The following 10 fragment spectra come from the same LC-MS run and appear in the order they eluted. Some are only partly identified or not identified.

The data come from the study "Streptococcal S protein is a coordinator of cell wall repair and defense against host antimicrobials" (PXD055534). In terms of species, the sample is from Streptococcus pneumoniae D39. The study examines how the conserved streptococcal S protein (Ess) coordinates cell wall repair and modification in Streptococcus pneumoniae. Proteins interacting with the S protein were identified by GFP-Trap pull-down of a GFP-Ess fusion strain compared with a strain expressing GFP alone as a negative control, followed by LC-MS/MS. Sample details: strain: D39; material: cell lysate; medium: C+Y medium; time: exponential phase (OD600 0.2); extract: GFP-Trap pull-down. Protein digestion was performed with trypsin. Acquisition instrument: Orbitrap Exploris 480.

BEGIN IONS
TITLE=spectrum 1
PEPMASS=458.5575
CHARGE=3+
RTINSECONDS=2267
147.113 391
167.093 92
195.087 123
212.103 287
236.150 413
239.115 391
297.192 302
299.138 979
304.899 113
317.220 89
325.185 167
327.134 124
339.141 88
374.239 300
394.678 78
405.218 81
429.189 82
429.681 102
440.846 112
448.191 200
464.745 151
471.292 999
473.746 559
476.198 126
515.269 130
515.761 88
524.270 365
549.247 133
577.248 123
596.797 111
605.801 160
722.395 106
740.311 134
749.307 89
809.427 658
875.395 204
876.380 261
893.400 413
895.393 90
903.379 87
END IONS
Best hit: YYTHSNHPGGLK (prob. 99%)
Formula: C62H88N18O18
Bond coverage: 9 of 11
Residues the ladder does not order: N6-H7, G10-L11
Matched peaks: 147.113 is y1, 212.103 is internal PGG, 236.150 is y5++, 239.115 is internal TH, 299.138 is a2, 317.220 is y3, 325.185 is internal PGGL, 327.134 is b2, 339.141 is internal HSN, 374.239 is y4, 405.218 is y8++, 464.745 is y9-H2O++, 471.292 is y5, 473.746 is y9++, 476.198 is internal HSNH, 515.269 is y10-H2O++, 515.761 is y10-NH3++, 524.270 is y10++, 596.797 is y11-H2O++, 605.801 is y11++, 722.395 is y7, 809.427 is y8, 903.379 is b7

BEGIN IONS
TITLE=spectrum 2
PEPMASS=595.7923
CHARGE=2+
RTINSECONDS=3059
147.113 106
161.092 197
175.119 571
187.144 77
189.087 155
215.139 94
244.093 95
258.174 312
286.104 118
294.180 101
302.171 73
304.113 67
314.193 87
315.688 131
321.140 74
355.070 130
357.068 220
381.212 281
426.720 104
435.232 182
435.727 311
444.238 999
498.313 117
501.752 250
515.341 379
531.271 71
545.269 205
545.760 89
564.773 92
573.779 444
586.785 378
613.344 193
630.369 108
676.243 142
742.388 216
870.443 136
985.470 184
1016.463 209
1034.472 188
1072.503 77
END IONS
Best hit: TSDQEDAIRR (prob. 99%)
Formula: C46H79N17O20
Bond coverage: 6 of 9
Residues the ladder does not order: Q4-E5, A7-R9
Matched peaks: 161.092 is a2, 175.119 is y1, 189.087 is b2, 244.093 is internal DQ, 286.104 is b3-H2O, 304.113 is b3, 314.193 is y2-NH3, 315.688 is y5++, 435.232 is y7-H2O++, 435.727 is y7-NH3++, 444.238 is y7++, 498.313 is y4-NH3, 501.752 is y8++, 515.341 is y4, 545.269 is y9++, 586.785 is precursor-H2O++, 613.344 is y5-NH3, 630.369 is y5, 676.243 is b6, 742.388 is y6-NH3, 870.443 is y7-NH3, 985.470 is y8-NH3, 1016.463 is b9, 1072.503 is y9-NH3

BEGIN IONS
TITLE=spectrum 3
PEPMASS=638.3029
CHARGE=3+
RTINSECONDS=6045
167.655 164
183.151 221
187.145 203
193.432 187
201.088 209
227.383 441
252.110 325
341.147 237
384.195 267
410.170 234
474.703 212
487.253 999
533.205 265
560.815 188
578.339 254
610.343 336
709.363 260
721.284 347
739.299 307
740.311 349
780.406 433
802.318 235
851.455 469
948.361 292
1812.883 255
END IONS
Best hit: QM[+15.9949]EQSQAELAAMQFVGK picked at isotope +1 (prob. 85%); else QMEQSQSELAAMQFVGK picked at isotope +1 (prob. 5%)
Formula: C80H130N22O28S2
Bond coverage: 6 of 16
Residues the ladder does not order: Q1-Q4, S5-E8, Q13-K17
Matched peaks for the leading candidate: 341.147 is b3-CH4SO, 533.205 is b4, 578.339 is y5, 709.363 is y6, 780.406 is y7, 802.318 is b7-NH3, 851.455 is y8, 948.361 is b8

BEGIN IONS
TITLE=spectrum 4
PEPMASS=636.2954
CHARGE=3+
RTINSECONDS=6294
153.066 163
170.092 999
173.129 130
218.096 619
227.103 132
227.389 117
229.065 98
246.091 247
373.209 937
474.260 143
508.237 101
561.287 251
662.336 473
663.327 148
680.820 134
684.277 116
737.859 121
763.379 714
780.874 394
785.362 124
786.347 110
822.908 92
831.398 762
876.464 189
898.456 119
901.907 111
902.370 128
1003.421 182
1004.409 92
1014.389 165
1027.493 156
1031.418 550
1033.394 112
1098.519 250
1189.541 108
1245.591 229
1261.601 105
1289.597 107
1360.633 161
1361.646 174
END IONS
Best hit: NMTSLDFAEITTSTPEK + a sodium ion in place of a proton (+21.982 Da) (site open) (prob. 90%)
Matched peaks: 218.096 is a2, 227.103 is internal PE, 229.065 is b2-NH3, 246.091 is b2, 373.209 is y3, 474.260 is y4, 561.287 is y5, 662.336 is y6, 680.820 is y12++, 763.379 is y7, 780.874 is y14++, 831.398 is y15++, 876.464 is y8, 1003.421 is a9, 1014.389 is b9-NH3, 1027.493 is y9, 1031.418 is b9, 1098.519 is y10, 1245.591 is y11, 1360.633 is y12, 1361.646 is y12 isotope

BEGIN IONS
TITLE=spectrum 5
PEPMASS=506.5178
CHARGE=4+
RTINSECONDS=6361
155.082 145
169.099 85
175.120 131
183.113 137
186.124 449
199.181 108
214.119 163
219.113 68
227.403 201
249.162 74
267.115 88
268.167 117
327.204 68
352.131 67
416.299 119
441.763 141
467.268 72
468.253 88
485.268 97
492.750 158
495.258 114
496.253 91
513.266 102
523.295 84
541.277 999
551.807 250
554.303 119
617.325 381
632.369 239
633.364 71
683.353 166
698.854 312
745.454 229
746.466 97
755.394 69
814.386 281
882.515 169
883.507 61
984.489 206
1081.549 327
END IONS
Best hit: QVDGIIYMGYHLTDKIR picked at isotope +1 (prob. 99%)
Formula: C91H144N24O26S
Bond coverage: 10 of 16
Residues the ladder does not order: Q1-I5, T13-D14, K15-I16
Matched peaks: 175.120 is y1, 352.131 is internal YMG, 416.299 is y3, 441.763 is y7++, 485.268 is a5, 495.258 is b5-H2O, 513.266 is b5, 523.295 is y8++, 551.807 is y9++, 617.325 is y10++, 632.369 is y5, 698.854 is y11++, 745.454 is y6, 755.394 is y12++, 882.515 is y7

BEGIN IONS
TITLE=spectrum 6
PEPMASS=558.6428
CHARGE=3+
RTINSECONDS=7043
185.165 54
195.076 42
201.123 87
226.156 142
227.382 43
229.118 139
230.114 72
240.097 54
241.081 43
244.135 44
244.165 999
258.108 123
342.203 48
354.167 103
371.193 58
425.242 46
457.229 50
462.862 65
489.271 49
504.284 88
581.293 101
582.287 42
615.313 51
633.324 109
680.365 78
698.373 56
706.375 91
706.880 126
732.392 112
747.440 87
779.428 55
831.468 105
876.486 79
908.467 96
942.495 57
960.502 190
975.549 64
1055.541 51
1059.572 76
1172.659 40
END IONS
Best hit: QELVEVVEFLKDPK picked at isotope +1 (prob. 90%)
Formula: C77H125N17O24
Bond coverage: 6 of 13
Residues the ladder does not order: Q1-E2, V4-V6, F9-D12, P13-K14
Matched peaks: 201.123 is internal VE-CO, 226.156 is y2-H2O, 229.118 is internal VE, 230.114 is a2, 240.097 is b2-H2O, 241.081 is b2-NH3, 244.165 is y2, 258.108 is b2, 342.203 is internal ELV, 354.167 is b3-NH3, 371.193 is b3, 457.229 is internal EVVE, 489.271 is internal VEFL, 504.284 is internal FLKD, 581.293 is b5-H2O, 680.365 is b6-H2O, 698.373 is b6, 706.375 is b12-H2O++, 706.880 is b12-H2O++ isotope, 747.440 is y6, 779.428 is b7-H2O, 876.486 is y7, 908.467 is b8-H2O, 975.549 is y8, 1055.541 is b9-H2O

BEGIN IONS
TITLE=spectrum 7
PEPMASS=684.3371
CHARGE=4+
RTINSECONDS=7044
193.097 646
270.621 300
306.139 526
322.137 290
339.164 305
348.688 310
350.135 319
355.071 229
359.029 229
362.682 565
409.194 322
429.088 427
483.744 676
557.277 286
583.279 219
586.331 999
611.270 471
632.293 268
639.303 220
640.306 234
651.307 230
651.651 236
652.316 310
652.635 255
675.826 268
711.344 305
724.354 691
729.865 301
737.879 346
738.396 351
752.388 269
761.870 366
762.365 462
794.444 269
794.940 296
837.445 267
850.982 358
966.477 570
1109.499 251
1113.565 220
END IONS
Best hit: RDHMALLEFVTAAGITHGM[+15.9949]DELYK (prob. 75%)
Matched peaks: 270.621 is b4++, 306.139 is b5++, 362.682 is b6++, 409.194 is b3, 483.744 is b8++, 557.277 is b9++, 583.279 is a5, 611.270 is b5, 640.306 is y11++, 675.826 is y12++, 711.344 is y13++, 724.354 is b6, 729.865 is y14-CH4SO++, 761.870 is y14++, 837.445 is b7, 966.477 is b8, 1109.499 is y9, 1113.565 is b9

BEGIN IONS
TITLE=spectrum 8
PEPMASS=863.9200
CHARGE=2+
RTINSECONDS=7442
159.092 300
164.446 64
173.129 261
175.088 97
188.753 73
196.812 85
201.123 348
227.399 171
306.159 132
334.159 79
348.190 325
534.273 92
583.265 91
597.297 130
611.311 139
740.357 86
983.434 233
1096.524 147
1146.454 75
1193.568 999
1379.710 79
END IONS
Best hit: SIFWPLNEEFETSK (prob. 99%)
Formula: C81H115N17O25
Bond coverage: 7 of 13
Residues the ladder does not order: S1-I2, N7-E8, F10-K14
Matched peaks: 159.092 is Imm-W, 173.129 is a2, 201.123 is b2, 306.159 is internal FW-CO, 334.159 is internal FW, 348.190 is b3, 534.273 is b4, 597.297 is y10++, 611.311 is y5, 740.357 is y6, 983.434 is y8, 1096.524 is y9, 1193.568 is y10

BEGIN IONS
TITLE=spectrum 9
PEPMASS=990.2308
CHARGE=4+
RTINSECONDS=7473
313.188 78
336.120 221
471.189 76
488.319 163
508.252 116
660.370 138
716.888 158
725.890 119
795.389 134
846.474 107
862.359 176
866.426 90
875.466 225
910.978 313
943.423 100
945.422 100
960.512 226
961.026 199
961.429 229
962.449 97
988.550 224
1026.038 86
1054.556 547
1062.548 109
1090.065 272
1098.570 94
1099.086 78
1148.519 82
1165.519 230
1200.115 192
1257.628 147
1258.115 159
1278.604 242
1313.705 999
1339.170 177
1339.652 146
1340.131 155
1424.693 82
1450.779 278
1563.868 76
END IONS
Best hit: QAISEGM[+15.9949]EVFGIYDGYAGMVAGEIHPLDAASVGDIISR picked at isotope +3 (prob. 98%)
Formula: C173H268N44O58S2
Bond coverage: 20 of 37
Residues the ladder does not order: Q1-I3, S4-E8, F10-G11, G15-Y16, G22-E23, P26-D28, S31-V32, G33-D34, I35-R38
Matched peaks: 313.188 is b3, 336.120 is internal YDG, 488.319 is y4, 660.370 is y6, 716.888 is y14-H2O++, 725.890 is y14++, 846.474 is y8, 862.359 is b8, 875.466 is y17++, 910.978 is y18++, 943.423 is b9-H2O, 960.512 is y19++, 961.429 is b9, 988.550 is y10, 1026.038 is y20++, 1054.556 is y21++, 1090.065 is y22++, 1165.519 is b11, 1200.115 is y24++, 1257.628 is y25++, 1278.604 is b12, 1313.705 is y13, 1339.170 is y26++, 1450.779 is y14, 1563.868 is y15

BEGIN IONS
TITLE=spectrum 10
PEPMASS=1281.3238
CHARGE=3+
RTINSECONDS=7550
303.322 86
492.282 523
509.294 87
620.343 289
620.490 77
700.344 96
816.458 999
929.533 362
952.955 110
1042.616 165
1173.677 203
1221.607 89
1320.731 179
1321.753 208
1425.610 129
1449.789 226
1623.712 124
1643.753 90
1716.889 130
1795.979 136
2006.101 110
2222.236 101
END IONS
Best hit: VLPTPMMNIINGGSHSDAPIAFQEFMILPVGAPTFK picked at isotope +1 (prob. 80%); else VLPTPMMNIIN[+0.9840]GGSHSDAPIAFQEFMILPVGAPTFK (prob. 5%)
Matched peaks for the leading candidate: 492.282 is y4, 620.343 is y6, 816.458 is y8, 929.533 is y9, 1042.616 is y10, 1173.677 is y11, 1320.731 is y12, 1449.789 is y13, 1795.979 is y16, 2006.101 is y18